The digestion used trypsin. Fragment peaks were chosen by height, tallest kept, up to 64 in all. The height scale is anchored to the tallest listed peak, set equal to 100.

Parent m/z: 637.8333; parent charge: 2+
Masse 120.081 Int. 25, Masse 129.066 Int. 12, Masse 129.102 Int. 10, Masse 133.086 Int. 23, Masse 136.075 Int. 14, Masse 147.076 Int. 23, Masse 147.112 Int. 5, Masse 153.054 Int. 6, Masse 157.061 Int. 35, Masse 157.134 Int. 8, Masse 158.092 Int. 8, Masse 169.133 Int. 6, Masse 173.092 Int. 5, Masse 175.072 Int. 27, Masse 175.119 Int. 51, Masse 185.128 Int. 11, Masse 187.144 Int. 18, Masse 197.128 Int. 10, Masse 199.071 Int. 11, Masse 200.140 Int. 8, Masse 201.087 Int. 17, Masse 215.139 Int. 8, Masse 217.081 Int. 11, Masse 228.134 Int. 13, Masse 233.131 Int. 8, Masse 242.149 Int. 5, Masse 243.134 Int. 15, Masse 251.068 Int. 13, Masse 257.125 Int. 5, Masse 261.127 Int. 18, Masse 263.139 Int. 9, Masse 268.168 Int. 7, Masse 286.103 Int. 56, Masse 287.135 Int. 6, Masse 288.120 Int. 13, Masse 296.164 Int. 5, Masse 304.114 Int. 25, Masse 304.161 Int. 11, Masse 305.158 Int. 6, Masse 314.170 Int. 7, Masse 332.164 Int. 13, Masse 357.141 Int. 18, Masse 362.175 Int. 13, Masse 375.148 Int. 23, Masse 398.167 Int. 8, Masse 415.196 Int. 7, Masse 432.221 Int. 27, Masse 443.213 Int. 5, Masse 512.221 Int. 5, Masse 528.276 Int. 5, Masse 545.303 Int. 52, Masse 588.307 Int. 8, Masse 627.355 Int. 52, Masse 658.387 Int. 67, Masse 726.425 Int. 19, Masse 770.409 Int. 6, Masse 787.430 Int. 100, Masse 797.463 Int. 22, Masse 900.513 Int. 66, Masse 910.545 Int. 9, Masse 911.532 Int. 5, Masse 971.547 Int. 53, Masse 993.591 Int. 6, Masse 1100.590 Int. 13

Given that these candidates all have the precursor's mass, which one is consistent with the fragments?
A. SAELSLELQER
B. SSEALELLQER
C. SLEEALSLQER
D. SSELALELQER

B. Matching the b and y ions to the spectrum gives 6 for A, 12 for B, 4 for C and 9 for D.

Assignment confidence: 0.99
Peak annotations: {"147.076": "a2", "157.061": "b2-H2O", "157.134": "int(AL-CO)", "158.092": "y1-NH3", "173.092": "int(EA-CO)", "175.072": "b2", "175.119": "y1", "185.128": "int(AL)", "199.071": "int(SE-H2O)", "201.087": "int(EA)", "215.139": "int(LE-CO)", "217.081": "int(SE)", "242.149": "int(LQ)", "243.134": "int(LE)", "286.103": "b3-H2O", "287.135": "y2-NH3", "288.120": "int(SEA)", "304.114": "b3", "304.161": "y2", "314.170": "int(EAL)", "357.141": "b4-H2O", "375.148": "b4", "415.196": "y3-NH3", "432.221": "y3", "443.213": "int(EALE)", "528.276": "y4-NH3", "545.303": "y4", "658.387": "y5", "770.409": "y6-NH3", "787.430": "y6", "900.513": "y7", "971.547": "y8", "1100.590": "y9"}